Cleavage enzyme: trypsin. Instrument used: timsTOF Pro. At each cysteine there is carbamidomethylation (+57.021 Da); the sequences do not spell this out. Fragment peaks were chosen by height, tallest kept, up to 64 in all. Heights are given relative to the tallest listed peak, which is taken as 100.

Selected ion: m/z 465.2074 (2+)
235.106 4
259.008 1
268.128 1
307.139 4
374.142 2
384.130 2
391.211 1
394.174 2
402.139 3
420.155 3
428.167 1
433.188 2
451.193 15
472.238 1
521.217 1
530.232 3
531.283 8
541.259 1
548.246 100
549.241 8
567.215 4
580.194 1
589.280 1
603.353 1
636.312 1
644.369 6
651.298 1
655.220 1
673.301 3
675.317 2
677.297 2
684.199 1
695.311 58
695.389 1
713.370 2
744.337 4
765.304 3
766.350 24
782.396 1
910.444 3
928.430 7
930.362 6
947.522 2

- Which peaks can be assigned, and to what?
  307.139 y2; 394.174 y3; 451.193 y4; 548.246 y5; 695.311 y6; 766.350 y7; 235.106 b2; 433.188 y4-H2O; 530.232 y5-H2O; 677.297 y6-H2O; 765.304 b7-H2O; 402.139 int. PGSC

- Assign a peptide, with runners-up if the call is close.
  YAFPGSCK - secure, 99%

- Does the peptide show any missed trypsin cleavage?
  The peptide contains none.